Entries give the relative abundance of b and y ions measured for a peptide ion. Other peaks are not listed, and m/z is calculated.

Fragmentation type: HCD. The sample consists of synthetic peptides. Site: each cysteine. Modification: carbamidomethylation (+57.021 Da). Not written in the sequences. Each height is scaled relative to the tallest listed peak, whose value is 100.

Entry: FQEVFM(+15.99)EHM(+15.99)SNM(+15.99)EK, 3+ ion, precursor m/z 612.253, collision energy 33
{147.113, 26} y1
{212.099, 1} y3^2
{276.134, 100} b2
{405.177, 29} b3
{423.191, 12} y3
{454.684, 10} y7^2
{504.245, 3} b4
{519.205, 4} y8^2
{537.234, 7} y4
{592.723, 19} y9^2
{606.247, 2} b9^2
{624.266, 22} y5
{666.257, 48} y10^2
{706.784, 3} b11^2
{715.791, 22} y11^2
{771.301, 35} y6
{780.302, 33} b12^2
{780.312, 33} y12^2
{908.360, 12} y7
{1037.403, 8} y8
{1184.438, 3} y9
{1331.506, 3} y10

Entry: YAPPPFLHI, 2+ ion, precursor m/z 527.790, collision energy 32
{132.102, 17} y1
{235.108, 11} b2
{269.161, 11} y2
{313.687, 9} y5^2
{362.213, 91} y6^2
{410.739, 100} y7^2
{626.366, 48} y5
{723.419, 85} y6
{820.472, 41} y7

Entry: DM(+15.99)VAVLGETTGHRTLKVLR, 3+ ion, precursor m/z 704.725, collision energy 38
{175.119, 42} y1
{263.070, 100} b2
{288.203, 5} y2
{362.138, 42} b3
{387.271, 3} y3
{433.175, 24} b4
{511.833, 4} y8^2
{515.366, 3} y4
{532.244, 3} b5
{540.343, 3} y9^2
{590.867, 3} y10^2
{628.450, 3} y5
{641.391, 17} y11^2
{705.912, 5} y12^2
{729.498, 6} y6
{734.423, 48} y13^2
{790.965, 61} y14^2
{840.499, 44} y15^2
{876.018, 59} y16^2
{925.552, 29} y17^2

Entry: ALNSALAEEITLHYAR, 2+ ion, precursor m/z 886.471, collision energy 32
{175.119, 11} y1
{185.128, 24} b2
{246.156, 11} y2
{299.171, 17} b3
{386.203, 19} b4
{409.219, 20} y3
{457.241, 28} b5
{546.278, 34} y4
{570.325, 9} b6
{601.812, 2} y10^2
{641.362, 5} b7
{658.354, 6} y11^2
{659.362, 17} y5
{693.872, 3} y12^2
{737.388, 5} y13^2
{760.410, 39} y6
{770.404, 6} b8
{794.410, 9} y14^2
{873.494, 31} y7
{899.447, 4} b9
{1002.537, 37} y8
{1113.579, 6} b11
{1131.579, 61} y9
{1202.616, 100} y10
{1315.700, 56} y11
{1386.738, 16} y12
{1473.770, 14} y13
{1587.812, 6} y14

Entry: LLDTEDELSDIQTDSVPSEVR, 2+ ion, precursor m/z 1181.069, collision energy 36
{175.119, 20} y1
{227.175, 13} b2
{274.187, 33} y2
{342.202, 9} b3
{403.230, 3} y3
{443.250, 5} b4
{490.262, 4} y4
{572.293, 4} b5
{587.315, 100} y5
{686.383, 10} y6
{773.415, 49} y7
{816.362, 5} b7
{888.442, 12} y8
{929.446, 1} b8
{989.490, 20} y9
{1016.478, 1} b9
{1117.548, 21} y10
{1131.505, 1} b10
{1230.632, 20} y11
{1345.659, 12} y12
{1432.691, 26} y13
{1545.776, 8} y14
{1674.818, 3} y15
{1789.845, 3} y16

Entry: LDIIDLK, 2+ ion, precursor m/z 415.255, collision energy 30
{147.113, 23} y1
{229.118, 56} b2
{260.197, 72} y2
{342.202, 42} b3
{375.224, 38} y3
{488.308, 45} y4
{601.392, 83} y5
{716.419, 100} y6

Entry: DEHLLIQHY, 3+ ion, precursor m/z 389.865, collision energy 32
{182.081, 21} y1
{248.114, 30} b4^2
{319.140, 65} y2
{382.136, 100} b3
{447.199, 12} y3
{495.220, 47} b4
{560.283, 18} y4
{608.304, 15} b5

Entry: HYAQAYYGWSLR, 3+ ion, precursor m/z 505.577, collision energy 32
{175.119, 9} y1
{250.616, 6} b4^2
{281.161, 2} y4^2
{286.135, 3} b5^2
{288.203, 4} y2
{301.130, 17} b2
{372.167, 8} b3
{375.235, 26} y3
{391.203, 2} y6^2
{500.225, 27} b4
{561.314, 27} y4
{571.262, 79} b5
{618.336, 100} y5
{734.326, 36} b6
{781.399, 67} y6
{897.389, 1} b7
{944.462, 7} y7
{954.410, 3} b8
{1015.500, 1} y8

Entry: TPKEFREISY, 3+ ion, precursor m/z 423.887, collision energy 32
{182.081, 100} y1
{199.108, 13} b2
{269.113, 21} y2
{327.203, 6} b3
{380.211, 25} b6^2
{444.732, 58} b7^2
{456.245, 6} b4
{501.274, 23} b8^2
{536.277, 12} y8^2
{544.790, 16} b9^2
{603.314, 2} b5
{759.415, 4} b6
{814.409, 2} y6
{888.457, 11} b7
{943.452, 3} y7

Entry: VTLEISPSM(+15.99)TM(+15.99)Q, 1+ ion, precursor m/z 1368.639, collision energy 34
{147.076, 4} y1
{201.123, 10} b2
{294.112, 35} y2
{314.207, 5} b3
{395.159, 30} y3
{443.250, 28} b4
{542.195, 14} y4
{556.334, 5} b5
{629.227, 9} y5
{643.366, 4} b6
{726.280, 100} y6
{740.419, 1} b7
{813.312, 25} y7
{827.451, 1} b8
{926.396, 2} y8

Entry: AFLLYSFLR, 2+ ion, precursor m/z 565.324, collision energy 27
{175.119, 4} y1
{219.113, 65} b2
{288.203, 2} y2
{332.197, 54} b3
{343.187, 1} y5^2
{399.729, 1} y6^2
{435.271, 6} y3
{445.281, 7} b4
{456.271, 4} y7^2
{522.303, 30} y4
{529.805, 1} y8^2
{608.344, 1} b5
{685.367, 100} y5
{695.376, 1} b6
{798.451, 67} y6
{911.535, 45} y7
{1058.603, 1} y8

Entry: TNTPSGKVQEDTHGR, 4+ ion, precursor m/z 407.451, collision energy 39
{175.119, 66} y1
{185.103, 41} y3^2
{216.098, 47} b2
{232.140, 100} y2
{235.627, 42} y4^2
{369.199, 63} y3
{437.553, 23} y12^3
{470.247, 61} y4
{585.274, 31} y5
{607.300, 42} y11^2
{714.317, 39} y6
{842.375, 73} y7
{941.444, 67} y8